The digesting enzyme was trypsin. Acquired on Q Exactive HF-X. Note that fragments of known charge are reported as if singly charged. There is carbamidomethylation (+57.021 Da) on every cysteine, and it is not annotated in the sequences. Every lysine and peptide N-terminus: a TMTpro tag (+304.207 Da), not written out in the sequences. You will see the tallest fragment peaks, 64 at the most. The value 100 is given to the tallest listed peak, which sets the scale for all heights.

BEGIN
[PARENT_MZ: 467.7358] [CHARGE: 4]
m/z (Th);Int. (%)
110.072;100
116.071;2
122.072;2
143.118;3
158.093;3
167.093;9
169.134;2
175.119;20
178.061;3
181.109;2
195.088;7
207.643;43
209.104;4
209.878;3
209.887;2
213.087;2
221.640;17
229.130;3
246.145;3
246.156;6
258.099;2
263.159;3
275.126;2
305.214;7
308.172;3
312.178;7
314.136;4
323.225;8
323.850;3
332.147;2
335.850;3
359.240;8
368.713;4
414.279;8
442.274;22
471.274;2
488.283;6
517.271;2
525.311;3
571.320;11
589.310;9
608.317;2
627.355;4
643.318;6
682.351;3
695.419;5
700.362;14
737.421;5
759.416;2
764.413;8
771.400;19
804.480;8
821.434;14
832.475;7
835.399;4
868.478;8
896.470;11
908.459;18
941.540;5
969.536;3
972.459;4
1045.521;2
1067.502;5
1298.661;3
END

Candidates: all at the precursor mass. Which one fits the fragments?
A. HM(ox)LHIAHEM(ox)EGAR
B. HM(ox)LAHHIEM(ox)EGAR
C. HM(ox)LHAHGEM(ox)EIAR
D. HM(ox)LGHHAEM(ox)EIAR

D

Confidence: very high, 99%
Peak labels: 175.119: y1, 246.156: y2, 359.240: y3, 488.283: y4, 835.399: y7, 972.459: y8, 442.274: b1, 221.640: b1(2+), 589.310: b2, 759.416: b4, 896.470: b5, 517.271: b6(2+), 158.093: y1-NH3, 229.130: y2-NH3, 571.320: y5-CH4SO, 700.362: y6-CH4SO, 771.400: y7-CH4SO, 908.459: y8-CH4SO, 1045.521: y9-CH4SO, 525.311: b2-CH4SO, 695.419: b4-CH4SO, 832.475: b5-CH4SO, 969.536: b6-CH4SO, 414.279: a1, 868.478: a5, 167.093: GH-CO internal, 181.109: HA-CO internal, 195.088: GH internal, 209.104: HA internal, 275.126: HH internal, 308.172: LGH internal, 332.147: GHH internal, 110.072: Imm-H, 305.214: intact tag